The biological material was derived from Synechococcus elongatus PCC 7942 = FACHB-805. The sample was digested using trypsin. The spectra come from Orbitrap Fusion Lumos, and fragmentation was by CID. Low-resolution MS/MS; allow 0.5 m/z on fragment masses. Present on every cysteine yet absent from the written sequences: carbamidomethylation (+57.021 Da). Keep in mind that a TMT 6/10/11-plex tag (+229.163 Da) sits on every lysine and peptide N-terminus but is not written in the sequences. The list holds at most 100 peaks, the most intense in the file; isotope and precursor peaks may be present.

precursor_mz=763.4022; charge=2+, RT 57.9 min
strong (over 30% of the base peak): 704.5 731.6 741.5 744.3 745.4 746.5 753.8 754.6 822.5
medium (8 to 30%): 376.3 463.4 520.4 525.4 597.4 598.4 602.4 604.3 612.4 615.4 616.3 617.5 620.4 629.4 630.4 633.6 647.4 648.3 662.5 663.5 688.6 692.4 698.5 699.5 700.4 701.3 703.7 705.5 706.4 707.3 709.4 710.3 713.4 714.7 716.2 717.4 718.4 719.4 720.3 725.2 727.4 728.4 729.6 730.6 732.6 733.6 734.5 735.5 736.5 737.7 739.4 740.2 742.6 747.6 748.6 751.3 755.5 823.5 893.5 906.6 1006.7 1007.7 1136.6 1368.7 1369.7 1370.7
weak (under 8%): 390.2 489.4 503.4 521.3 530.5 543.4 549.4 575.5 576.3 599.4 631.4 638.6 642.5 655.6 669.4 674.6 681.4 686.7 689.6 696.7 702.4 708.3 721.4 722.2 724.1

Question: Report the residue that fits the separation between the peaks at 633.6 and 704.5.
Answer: The two peaks differ by 70.9; this matches alanine (A), residue mass 71.0.

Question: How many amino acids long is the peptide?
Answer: A total of 10 residues.

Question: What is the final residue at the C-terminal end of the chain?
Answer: It is lysine (K).

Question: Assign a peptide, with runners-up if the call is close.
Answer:
1. CTESDAIGSK [99%]

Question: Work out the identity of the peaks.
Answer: 376.3 y1 | 390.2 b1 | 463.4 y2 or a2 | 503.4 y3-17 | 520.4 y3 | 521.3 y3 iso1 | 602.4 b3-18 | 620.4 b3 | 633.6 y4 | 686.7 y5-18 | 704.5 y5 | 705.5 y5 iso1 | 707.3 b4 | 754.6 prec-18^2 | 822.5 b5 | 823.5 b5 iso1 | 893.5 b6 | 906.6 y7 | 1006.7 b7 | 1007.7 b7 iso1 | 1136.6 y9

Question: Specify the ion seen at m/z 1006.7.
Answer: m/z: 1006.7 | Ion: b7 | Description: the first 7 residues (CTESDAI), charge 1+